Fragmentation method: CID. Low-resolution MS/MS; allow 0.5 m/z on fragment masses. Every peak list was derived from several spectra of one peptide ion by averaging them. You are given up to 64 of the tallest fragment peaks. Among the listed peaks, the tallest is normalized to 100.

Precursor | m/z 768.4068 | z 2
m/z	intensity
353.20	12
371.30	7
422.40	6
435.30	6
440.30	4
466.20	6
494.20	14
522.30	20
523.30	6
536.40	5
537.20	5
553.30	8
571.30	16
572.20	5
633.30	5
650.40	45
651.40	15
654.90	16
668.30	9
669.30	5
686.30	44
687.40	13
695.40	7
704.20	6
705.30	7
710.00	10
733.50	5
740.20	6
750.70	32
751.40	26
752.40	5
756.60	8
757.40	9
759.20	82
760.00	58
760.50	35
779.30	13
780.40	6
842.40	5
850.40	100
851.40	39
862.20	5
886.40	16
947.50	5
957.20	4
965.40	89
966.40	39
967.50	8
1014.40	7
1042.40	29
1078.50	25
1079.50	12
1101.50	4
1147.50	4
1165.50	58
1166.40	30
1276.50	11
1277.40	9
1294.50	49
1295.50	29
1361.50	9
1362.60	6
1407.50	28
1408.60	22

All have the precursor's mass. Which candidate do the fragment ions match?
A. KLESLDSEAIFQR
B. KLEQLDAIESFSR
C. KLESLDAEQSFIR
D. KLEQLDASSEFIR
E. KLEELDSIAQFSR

C - KLESLDAEQSFIR.

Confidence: high
Peaks accounted for:
435.30  y3
522.30  y4
650.40  y5
779.30  y6
850.40  y7
965.40  y8
1078.50  y9
1165.50  y10
1294.50  y11
371.30  b3
571.30  b5
686.30  b6
757.40  b7
886.40  b8
1014.40  b9
1101.50  b10
1361.50  b12
633.30  y5-NH3
947.50  y8-H2O
1147.50  y10-H2O
1276.50  y11-H2O
695.40  y12-H2O^2
353.20  b3-H2O
440.30  b4-H2O
553.30  b5-H2O
668.30  b6-H2O
759.20  precursor-H2O^2
523.30  y4+i
572.20  b5+i
651.40  y5+i
687.40  b6+i
780.40  y6+i
851.40  y7+i
966.40  y8+i
1079.50  y9+i
1166.40  y10+i
1277.40  y11-H2O+i
1295.50  y11+i
1362.60  b12+i